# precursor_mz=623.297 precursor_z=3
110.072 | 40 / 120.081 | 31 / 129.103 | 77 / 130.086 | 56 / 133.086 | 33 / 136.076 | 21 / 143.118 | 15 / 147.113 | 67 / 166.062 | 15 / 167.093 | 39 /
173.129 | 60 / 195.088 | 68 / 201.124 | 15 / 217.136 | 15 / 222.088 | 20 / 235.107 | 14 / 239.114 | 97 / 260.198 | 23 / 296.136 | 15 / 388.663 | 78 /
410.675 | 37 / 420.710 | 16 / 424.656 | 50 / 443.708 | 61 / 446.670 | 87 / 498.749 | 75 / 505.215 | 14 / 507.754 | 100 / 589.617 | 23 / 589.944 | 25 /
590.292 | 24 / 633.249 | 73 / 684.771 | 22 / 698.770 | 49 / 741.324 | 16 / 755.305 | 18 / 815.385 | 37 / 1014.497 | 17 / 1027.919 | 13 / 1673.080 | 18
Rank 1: THGIC(cam)VADPFEMIVLK, carrying a calcium ion in place of two protons (+37.947 Da) at an undetermined site
P(correct): 90%
Precursor neutral mass: 1866.869 Da
Explained peaks:
110.072 | 40 H immonium / 120.081 | 31 F immonium / 129.103 | 77 y1-H2O / 130.086 | 56 y1-NH3 / 133.086 | 33 none / 136.076 | 21 none / 143.118 | 15 none / 147.113 | 67 y1 / 166.062 | 15 none / 167.093 | 39 int(HG-CO) /
173.129 | 60 none / 195.088 | 68 int(HG) / 201.124 | 15 none / 217.136 | 15 none / 222.088 | 20 none / 235.107 | 14 none / 239.114 | 97 b2 / 260.198 | 23 y2 / 296.136 | 15 b3 / 388.663 | 78 none /
410.675 | 37 none / 420.710 | 16 none / 424.656 | 50 none / 443.708 | 61 none / 446.670 | 87 none / 498.749 | 75 y8-H2O^2 / 505.215 | 14 none / 507.754 | 100 y8^2 / 589.617 | 23 y15^3 / 589.944 | 25 none /
590.292 | 24 none / 633.249 | 73 b11^2 / 684.771 | 22 none / 698.770 | 49 b12^2 / 741.324 | 16 none / 755.305 | 18 b13^2 / 815.385 | 37 y14^2 / 1014.497 | 17 y8 / 1027.919 | 13 none / 1673.080 | 18 none

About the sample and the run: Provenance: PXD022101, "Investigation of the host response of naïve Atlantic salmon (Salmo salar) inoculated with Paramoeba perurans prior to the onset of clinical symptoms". The sample analysed here came from Salmo salar. Sample conditions: material: blood serum. The enzyme used for digestion was trypsin. Fragmentation: HCD; instrument: Q Exactive.